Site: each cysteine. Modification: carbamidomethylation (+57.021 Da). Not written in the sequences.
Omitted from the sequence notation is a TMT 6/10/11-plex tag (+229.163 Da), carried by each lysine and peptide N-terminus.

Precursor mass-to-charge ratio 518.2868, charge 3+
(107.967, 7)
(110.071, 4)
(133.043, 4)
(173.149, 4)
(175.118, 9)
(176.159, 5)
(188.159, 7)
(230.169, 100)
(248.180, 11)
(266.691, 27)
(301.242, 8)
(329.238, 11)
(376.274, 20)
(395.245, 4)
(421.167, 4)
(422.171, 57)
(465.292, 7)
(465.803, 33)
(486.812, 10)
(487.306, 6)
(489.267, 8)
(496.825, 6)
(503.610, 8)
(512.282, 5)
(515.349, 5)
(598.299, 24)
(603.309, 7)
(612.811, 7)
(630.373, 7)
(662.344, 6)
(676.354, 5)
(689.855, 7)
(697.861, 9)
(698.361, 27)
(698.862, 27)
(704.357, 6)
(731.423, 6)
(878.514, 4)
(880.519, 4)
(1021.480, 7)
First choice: VCNTTTDRK
Certainty: confident, 99%
PTMs: only the fixed ones; Theoretical neutral mass: 1551.8445 Da; Precursor mass error: -3.8 ppm; Bond coverage: 6 of 8; Protein: Inositol 1,4,5-trisphosphate-gated calcium channel ITPR2 (Itpr2, Q9Z329); Protein positions: 1461-1469; Protein's organism: Mus musculus; Residues whose order the peaks leave open: T5-D7
Identified fragments: 376.274 -> y1 | 266.691 -> y2^2 | 612.811 -> y8^2 | 329.238 -> b1 | 489.267 -> b2 | 603.309 -> b3 | 704.357 -> b4 | 1021.480 -> b7 | 515.349 -> y2-NH3 | 630.373 -> y3-NH3 | 731.423 -> y4-NH3 | 301.242 -> a1 | 512.282 -> prec-H2O^3 | 133.043 -> C(cam) immonium | 230.169 -> cleaved tag

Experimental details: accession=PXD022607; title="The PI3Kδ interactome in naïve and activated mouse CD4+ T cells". This one is from Mus musculus. Conditions of this sample: material: CD4+ T cell blasts; extract: streptavidin affinity purification; mixed: p110δ-AviTag vs control pull-down, unstimulated vs TCR-stimulated. The peptides result from digestion with trypsin. For these measurements the instrument was Q Exactive Plus and fragmentation was done by HCD.